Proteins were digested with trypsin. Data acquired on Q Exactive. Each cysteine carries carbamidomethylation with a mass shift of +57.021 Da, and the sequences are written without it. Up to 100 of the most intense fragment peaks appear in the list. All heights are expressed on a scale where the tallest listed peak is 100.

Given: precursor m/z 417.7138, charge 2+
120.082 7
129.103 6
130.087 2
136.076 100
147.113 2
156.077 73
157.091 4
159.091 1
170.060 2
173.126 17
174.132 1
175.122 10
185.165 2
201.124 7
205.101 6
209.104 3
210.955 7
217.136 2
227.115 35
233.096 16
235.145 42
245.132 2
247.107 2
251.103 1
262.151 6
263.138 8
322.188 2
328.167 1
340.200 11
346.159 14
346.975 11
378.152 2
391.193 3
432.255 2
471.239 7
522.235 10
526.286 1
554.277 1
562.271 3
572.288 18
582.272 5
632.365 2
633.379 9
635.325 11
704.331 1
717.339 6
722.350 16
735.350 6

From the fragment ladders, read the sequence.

The precursor has m/z 417.7138 and charge 2+, which gives a neutral mass of 833.413 Da.

y ions read from the C-terminal end; the starting point is water plus a proton (19.018):
y1 156.077: +137.059 = H
y2 227.115: +71.038 = A
y3 340.200: +113.085 = L/I
y4 471.239: +131.039 = M
y5 572.288: +101.049 = T
y6 735.350: +163.062 = Y
Spacing between the final y ion and MH+: 99.07 = V

The spectrum is assigned to VYTMLAH, calculated mass 833.411 Da. The masses do not tell L from I, so that choice is not read from the ladders.

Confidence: 99%
Peaks accounted for: y1 = 156.08 | y2 = 227.12 | y3 = 340.20 | y4 = 471.24 | y5 = 572.29 | y6 = 735.35 | b2 = 263.14 | y2-H2O = 209.10 | y3-H2O = 322.19 | y5-H2O = 554.28 | y6-H2O = 717.34 | b2-H2O = 245.13 | a2 = 235.15 | internal-TM-CO = 205.10 | internal-TM = 233.10 | Imm-Y = 136.08